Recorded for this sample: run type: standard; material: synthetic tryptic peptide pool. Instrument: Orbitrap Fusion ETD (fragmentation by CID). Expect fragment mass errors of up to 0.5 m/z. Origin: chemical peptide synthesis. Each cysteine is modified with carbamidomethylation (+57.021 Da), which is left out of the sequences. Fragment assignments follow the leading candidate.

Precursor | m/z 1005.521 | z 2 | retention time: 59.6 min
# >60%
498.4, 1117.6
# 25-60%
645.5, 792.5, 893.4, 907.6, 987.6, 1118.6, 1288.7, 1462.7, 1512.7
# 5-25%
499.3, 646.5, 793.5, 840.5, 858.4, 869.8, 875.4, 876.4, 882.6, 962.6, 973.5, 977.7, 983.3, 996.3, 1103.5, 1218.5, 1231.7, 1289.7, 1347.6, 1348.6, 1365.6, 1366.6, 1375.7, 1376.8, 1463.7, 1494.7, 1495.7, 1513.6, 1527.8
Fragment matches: y4 at 498.4, y5 at 645.5, y6 at 792.5, y7 at 907.6, y9 at 1117.6, y10 at 1231.7, y11 at 1288.7, y12 at 1375.7, y13 at 1462.7, y16^2+ at 882.6, b9 at 893.4, b11 at 1103.5, b12 at 1218.5, b13 at 1365.6, b14 at 1512.7, b9-H2O at 875.4, b10-NH3 at 973.5, b13-H2O at 1347.6, b14-H2O at 1494.7, y4 13C at 499.3, y5 13C at 646.5, y6 13C at 793.5, y9 13C at 1118.6, y11 13C at 1289.7, b13 13C at 1366.6, y12 13C at 1376.8, y13 13C at 1463.7, b14 13C at 1513.6
Top candidate: FVETASSGNPLDFFPILR 99%
Modified residues: none; Monoisotopic mass: 2009.0258 Da; Intensity explained: 82%; Specificity: one end was not made by the enzyme; Residues whose order the peaks leave open: F1-V2, E3-A5, P10-L11, P15-R18